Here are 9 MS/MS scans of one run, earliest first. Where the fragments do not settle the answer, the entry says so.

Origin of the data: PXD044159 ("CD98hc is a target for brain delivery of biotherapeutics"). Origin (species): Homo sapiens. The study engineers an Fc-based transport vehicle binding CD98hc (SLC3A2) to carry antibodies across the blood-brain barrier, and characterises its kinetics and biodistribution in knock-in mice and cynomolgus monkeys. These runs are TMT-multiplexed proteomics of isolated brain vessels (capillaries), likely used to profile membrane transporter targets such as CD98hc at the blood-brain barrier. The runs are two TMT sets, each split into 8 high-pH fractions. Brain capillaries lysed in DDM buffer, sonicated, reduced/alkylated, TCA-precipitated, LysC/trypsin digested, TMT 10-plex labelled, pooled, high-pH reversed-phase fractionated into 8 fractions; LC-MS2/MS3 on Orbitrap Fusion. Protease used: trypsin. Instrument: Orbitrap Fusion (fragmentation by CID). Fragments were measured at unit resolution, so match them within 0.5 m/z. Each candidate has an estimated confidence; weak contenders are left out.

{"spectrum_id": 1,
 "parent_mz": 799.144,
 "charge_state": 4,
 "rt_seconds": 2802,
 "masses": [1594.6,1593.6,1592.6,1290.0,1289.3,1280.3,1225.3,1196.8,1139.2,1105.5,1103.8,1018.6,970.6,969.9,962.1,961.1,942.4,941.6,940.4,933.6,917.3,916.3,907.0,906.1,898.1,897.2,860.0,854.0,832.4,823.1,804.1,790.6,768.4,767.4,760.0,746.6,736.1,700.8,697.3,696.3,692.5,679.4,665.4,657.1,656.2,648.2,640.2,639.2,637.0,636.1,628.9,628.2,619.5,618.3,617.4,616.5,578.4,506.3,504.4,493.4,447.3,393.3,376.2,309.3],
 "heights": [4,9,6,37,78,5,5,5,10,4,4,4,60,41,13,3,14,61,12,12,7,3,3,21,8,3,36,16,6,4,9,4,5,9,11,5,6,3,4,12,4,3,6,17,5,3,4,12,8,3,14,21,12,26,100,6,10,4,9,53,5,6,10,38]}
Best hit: (+229.16)-GAP(+15.99)GDRGEP(+15.99)GP(+15.99)P(+15.99)GPAGFAGPP(+15.99)GADGQP(+15.99)GAK(+229.16)
Probability: 0.55
Not ruled out: (+229.16)-GAP(+15.99)GDRGEP(+15.99)GPP(+15.99)GP(+15.99)AGFAGPP(+15.99)GADGQP(+15.99)GAK(+229.16) - 0.20; another sequence or form - 0.25
What each peak is, taking the likeliest candidate: 309.3 y4++ | 376.2 y1 | 447.3 y2 | 493.4 b8++ | 504.4 y3 | 578.4 b10++ | 617.4 y4 | 618.3 y4 M+1 | 657.1 y12++ | 692.5 y13++ | 804.1 b15++ | 832.4 b16++ | 906.1 b17++ | 941.6 b18++ | 961.1 b19-H2O++ | 969.9 b19++ or y29+++ | 1018.6 b20++ | 1103.8 b22++ | 1139.2 b23++ | 1196.8 b24++ | 1225.3 b25++ | 1280.3 b26-H2O++ | 1289.3 b26++

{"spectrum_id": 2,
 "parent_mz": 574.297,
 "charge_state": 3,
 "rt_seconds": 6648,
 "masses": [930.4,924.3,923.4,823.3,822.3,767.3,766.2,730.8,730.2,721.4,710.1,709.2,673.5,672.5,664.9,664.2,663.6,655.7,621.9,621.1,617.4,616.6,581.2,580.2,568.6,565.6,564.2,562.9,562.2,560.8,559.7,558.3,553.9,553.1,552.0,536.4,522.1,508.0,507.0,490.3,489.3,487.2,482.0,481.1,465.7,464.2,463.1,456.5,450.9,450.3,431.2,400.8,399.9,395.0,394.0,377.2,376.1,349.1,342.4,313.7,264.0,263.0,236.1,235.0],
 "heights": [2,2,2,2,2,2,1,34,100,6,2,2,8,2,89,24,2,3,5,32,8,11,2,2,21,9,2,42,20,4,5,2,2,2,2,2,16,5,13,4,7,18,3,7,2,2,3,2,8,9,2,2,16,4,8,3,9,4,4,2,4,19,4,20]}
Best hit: DFMSVELTDGHIK(+229.16)
Probability: 0.99
Modifications: a TMT 6/10/11-plex tag on K13
Elemental formula: C73[13C]4H122N17[15N]O24S
Monoisotopic mass: 1719.8705 Da
Source protein: Laminin subunit alpha-2 (LAMA2, P24043)
Residues whose order the peaks leave open: D1-F2, V5-E6, D9-H11
What each peak is: 235.0 a2 | 263.0 b2 | 376.1 y1 | 377.2 y1 M+1 | 394.0 b3 | 399.9 y5++ | 450.3 y6++ | 463.1 b4-H2O | 481.1 b4 | 482.0 b4 M+1 | 487.2 y11+++ | 489.3 y2 | 507.0 y7++ | 562.2 b5-H2O | 568.6 p-H2O+++ | 616.6 b11++ | 621.1 y9++ | 664.2 y10++ or b12-H2O++ | 673.5 b12++ | 709.2 b6 | 730.2 y11++ | 822.3 b7 | 923.4 b8

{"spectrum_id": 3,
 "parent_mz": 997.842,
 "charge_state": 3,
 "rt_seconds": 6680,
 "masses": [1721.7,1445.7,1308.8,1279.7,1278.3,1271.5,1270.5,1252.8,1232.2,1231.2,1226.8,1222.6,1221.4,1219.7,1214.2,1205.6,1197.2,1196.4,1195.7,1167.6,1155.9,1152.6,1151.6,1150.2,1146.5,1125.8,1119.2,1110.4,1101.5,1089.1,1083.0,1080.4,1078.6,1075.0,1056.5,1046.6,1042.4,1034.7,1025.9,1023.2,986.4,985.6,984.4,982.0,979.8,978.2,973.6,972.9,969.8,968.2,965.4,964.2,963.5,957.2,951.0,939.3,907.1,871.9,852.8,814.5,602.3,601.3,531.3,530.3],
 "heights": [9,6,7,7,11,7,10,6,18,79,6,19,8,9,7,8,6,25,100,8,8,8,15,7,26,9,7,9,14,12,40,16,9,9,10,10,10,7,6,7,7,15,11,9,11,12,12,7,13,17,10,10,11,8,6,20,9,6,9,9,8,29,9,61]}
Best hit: (+229.16)-EEM(+15.99)SQLTGQNSGDVNVEINVAPGK(+229.16) selected as M+1
Probability: 0.70
Not ruled out: (+229.16)-EEM(+15.99)SQLTGQNSGDVN(+0.98)VEINVAPGK(+229.16) - 0.10; another sequence or form - 0.20
Source protein: Keratin, type I cytoskeletal 9 (KRT9, P35527)
What each peak is, taking the likeliest candidate: 530.3 y3 | 531.3 y3 M+1 | 601.3 y4 | 602.3 y4 M+1 | 814.5 y6 or y14++ | 871.9 y15++ | 963.5 b6 | 968.2 b16++ | 1056.5 y8 | 1089.1 b18++ | 1146.5 b19++ | 1155.9 y9 | 1195.7 b20++ | 1231.2 b21++ | 1270.5 b22-H2O++ | 1279.7 b22++ | 1721.7 b14

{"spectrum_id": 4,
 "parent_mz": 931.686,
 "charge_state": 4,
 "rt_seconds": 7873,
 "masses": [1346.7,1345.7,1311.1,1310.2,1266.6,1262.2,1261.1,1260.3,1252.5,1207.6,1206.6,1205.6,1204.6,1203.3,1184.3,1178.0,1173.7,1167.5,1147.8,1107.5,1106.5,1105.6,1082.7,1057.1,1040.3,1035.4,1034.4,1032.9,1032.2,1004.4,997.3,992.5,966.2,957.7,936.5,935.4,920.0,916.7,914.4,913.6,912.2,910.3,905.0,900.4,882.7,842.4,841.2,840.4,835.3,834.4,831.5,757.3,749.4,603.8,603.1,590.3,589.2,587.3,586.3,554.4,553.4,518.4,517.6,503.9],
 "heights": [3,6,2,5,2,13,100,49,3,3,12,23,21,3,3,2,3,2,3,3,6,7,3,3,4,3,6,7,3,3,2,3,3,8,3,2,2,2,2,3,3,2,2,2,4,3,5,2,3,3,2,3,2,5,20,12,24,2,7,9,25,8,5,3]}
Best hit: (+229.16)-VSGISM(+15.99)DVAVPEETGQDPALEVEQC(+57.02)SC(+57.02)PPGYR selected as M+1
Probability: 0.80
Not ruled out: another sequence or form - 0.20
What each peak is: 553.4 b9++ | 586.3 b4 | 587.3 b4 M+1 | 589.2 y5 | 590.3 y5 M+1 | 603.1 b10++ | 749.4 y6 | 935.4 b7 | 1105.6 b9 | 1106.5 b9 M+1 | 1204.6 b10 | 1260.3 y22++

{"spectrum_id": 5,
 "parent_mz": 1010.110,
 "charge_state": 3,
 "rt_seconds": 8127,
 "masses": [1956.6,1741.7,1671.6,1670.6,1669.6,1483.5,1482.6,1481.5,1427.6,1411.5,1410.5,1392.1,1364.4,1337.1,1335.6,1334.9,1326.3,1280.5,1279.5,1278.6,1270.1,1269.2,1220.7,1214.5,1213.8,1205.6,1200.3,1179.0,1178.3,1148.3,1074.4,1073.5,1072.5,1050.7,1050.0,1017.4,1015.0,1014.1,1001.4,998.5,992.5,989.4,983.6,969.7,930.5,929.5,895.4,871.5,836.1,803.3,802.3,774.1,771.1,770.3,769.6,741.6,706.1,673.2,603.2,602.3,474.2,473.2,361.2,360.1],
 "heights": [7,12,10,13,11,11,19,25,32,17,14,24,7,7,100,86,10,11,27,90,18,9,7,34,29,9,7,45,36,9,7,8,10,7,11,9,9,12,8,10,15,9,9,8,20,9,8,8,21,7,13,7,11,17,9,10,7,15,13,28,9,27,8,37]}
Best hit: (+229.16)-Q(+0.98)DDADQDMMMAGMASQAAQEAEINAR
Probability: 0.85
Not ruled out: another sequence or form - 0.15
Modifications: a TMT 6/10/11-plex tag on the N-terminus and deamidation on Q1
Elemental formula: C116[13C]4H195N34[15N]O48S4
Monoisotopic mass: 3027.2881 Da
Source protein: Laminin subunit gamma-1 (LAMC1, P11047)
Residues whose order the peaks leave open: A4-M10, S15-Q16
What each peak is: 360.1 y3 | 361.2 y3 M+1 | 473.2 y4 | 602.3 y5 | 603.2 y5 M+1 | 673.2 y6 | 770.3 b12++ | 774.1 y15++ | 802.3 y7 | 803.3 y7 M+1 | 836.1 b13++ | 871.5 b14++ | 930.5 y8 | 969.7 b16-H2O++ | 1001.4 y9 | 1050.0 b18++ | 1072.5 y10 | 1073.5 y10 M+1 | 1178.3 b20++ | 1213.8 b21++ | 1220.7 y23++ | 1269.2 y24-H2O++ | 1278.6 b22++ | 1334.9 b23++ | 1335.6 y25++ | 1392.1 b24++ | 1411.5 b10 | 1427.6 b25++ | 1670.6 b13 | 1671.6 b13 M+1 | 1741.7 b14 | 1956.6 b16

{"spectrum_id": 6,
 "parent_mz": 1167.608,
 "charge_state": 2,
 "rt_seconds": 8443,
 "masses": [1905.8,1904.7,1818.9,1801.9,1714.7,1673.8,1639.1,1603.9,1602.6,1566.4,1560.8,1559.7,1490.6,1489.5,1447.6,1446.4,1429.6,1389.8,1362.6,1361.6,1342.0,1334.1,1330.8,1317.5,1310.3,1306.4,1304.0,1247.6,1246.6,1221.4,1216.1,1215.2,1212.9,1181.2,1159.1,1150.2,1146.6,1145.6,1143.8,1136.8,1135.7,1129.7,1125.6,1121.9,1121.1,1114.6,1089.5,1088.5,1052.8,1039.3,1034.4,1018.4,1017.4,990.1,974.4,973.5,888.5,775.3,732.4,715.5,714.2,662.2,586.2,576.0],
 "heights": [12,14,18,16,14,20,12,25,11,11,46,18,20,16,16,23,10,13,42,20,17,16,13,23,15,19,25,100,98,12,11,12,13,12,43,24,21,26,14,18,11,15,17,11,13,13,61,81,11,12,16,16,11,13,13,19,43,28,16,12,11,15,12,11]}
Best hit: (+229.16)-SLSSQLQDTQELLQEETR
Probability: 0.99
Modifications: a TMT 6/10/11-plex tag on the N-terminus
Elemental formula: C94[13C]4H165N26[15N]O38
Monoisotopic mass: 2333.1913 Da
Source protein: Myosin-11 (MYH11, P35749)
Peptide ends: one end was not made by the enzyme
Residues whose order the peaks leave open: S1-L2, S3-Q5, Q14-R18
What each peak is: 586.2 b4-H2O | 662.2 y5 | 714.2 b5-H2O | 715.5 b5-NH3 | 732.4 b5 | 775.3 y6 | 888.5 y7 | 973.5 b7 | 974.4 b7 M+1 | 1017.4 y8 | 1088.5 b8 | 1089.5 b8 M+1 | 1145.6 y9 | 1146.6 y9 M+1 | 1246.6 y10 | 1317.5 b10 | 1361.6 y11 | 1429.6 b11-NH3 | 1489.5 y12 | 1559.7 b12 | 1602.6 y13 | 1904.7 y16 | 1905.8 y16 M+1

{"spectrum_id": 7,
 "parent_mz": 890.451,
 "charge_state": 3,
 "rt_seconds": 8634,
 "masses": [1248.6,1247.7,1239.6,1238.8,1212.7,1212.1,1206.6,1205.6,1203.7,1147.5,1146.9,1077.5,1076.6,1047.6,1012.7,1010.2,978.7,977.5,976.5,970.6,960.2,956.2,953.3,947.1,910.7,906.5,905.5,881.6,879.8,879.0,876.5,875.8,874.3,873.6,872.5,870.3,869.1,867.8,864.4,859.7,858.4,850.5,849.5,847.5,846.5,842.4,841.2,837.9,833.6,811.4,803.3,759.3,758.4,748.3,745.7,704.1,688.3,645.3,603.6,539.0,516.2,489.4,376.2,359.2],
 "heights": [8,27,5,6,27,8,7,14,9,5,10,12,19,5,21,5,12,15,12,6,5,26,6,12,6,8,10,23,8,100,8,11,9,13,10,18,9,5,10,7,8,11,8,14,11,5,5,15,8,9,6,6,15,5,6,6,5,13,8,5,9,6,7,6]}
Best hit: (+229.16)-TTTTNTQVEGDDEAAFLERLAR selected as M+2
Probability: 0.40
Not ruled out: (+229.16)-TTTTNTQ(+0.98)VEGDDEAAFLERLAR selected as M+1 - 0.25; (+229.16)-TTTTN(+0.98)TQVEGDDEAAFLERLAR selected as M+1 - 0.10; another sequence or form - 0.25
What each peak is, taking the likeliest candidate: 359.2 y3 | 748.3 b5 | 811.4 b13++ | 849.5 b6 | 873.6 b15-H2O++ | 947.1 b16-H2O++ | 956.2 b16++ | 977.5 b7 | 1012.7 b17++ | 1076.6 b8 | 1077.5 b8 M+1 | 1205.6 b9 | 1206.6 b9 M+1 | 1212.1 b20++

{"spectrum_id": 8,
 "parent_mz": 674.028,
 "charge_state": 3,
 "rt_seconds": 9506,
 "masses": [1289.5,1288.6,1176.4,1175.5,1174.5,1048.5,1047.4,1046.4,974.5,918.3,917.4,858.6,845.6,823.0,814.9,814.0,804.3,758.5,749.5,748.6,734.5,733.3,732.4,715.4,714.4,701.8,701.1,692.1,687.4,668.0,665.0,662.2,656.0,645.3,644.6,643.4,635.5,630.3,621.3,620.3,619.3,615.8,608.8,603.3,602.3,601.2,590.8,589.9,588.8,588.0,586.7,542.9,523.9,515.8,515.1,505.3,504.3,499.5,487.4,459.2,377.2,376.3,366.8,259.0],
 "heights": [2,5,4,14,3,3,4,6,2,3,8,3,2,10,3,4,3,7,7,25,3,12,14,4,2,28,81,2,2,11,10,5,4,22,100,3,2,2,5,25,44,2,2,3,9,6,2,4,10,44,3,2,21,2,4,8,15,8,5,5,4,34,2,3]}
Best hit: (+229.16)-MEAENLEQ(+0.98)LIDQK(+229.16)
Probability: 0.98
Modifications: a TMT 6/10/11-plex tag on the N-terminus, deamidation on Q8 and a TMT 6/10/11-plex tag on K13
Elemental formula: C81[13C]8H148N18[15N]2O30S
Monoisotopic mass: 2019.0600 Da
Source protein: Laminin subunit gamma-1 (LAMC1, P11047)
Residues whose order the peaks leave open: M1-N5
What each peak is: 366.8 y4++ | 376.3 y1 | 377.2 y1 M+1 | 459.2 b6++ | 504.3 y2 | 523.9 b7++ | 588.0 b8++ | 601.2 y3-H2O | 602.3 y3-NH3 | 603.3 y3-NH3 M+1 | 608.8 y8++ | 619.3 y3 | 644.6 b9++ | 668.0 p-H2O+++ | 701.1 b10++ | 714.4 y4-H2O | 715.4 y4-NH3 | 732.4 y4 | 804.3 b5 | 823.0 b12++ | 845.6 y5 | 917.4 b6 | 918.3 b6 M+1 | 974.5 y6 | 1046.4 b7 | 1047.4 b7 M+1 | 1175.5 b8 | 1176.4 b8 M+1 | 1288.6 b9 | 1289.5 b9 M+1

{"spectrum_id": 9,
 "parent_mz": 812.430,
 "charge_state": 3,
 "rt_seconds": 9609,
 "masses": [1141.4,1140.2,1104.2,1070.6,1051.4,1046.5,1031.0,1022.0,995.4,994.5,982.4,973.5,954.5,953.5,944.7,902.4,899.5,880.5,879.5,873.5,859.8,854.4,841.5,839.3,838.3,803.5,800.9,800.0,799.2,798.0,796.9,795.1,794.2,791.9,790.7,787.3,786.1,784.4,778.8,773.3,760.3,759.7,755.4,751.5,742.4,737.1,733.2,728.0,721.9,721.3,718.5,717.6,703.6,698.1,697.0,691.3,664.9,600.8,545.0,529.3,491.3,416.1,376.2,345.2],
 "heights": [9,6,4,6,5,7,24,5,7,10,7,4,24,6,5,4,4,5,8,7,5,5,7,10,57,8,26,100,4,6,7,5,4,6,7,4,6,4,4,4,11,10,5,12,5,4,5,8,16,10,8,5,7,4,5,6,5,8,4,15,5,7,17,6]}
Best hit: (+229.16)-DDVAQTDLLQIDPN(+0.98)FGSK(+229.16)
Probability: 0.45
Not ruled out: another sequence or form - 0.55
What each peak is: 345.2 b1 | 376.2 y1 | 600.8 b9++ | 721.3 b11++ | 841.5 b6-H2O | 879.5 y6 | 880.5 y6 M+1 | 994.5 y7 | 995.4 y7 M+1 | 1031.0 b17++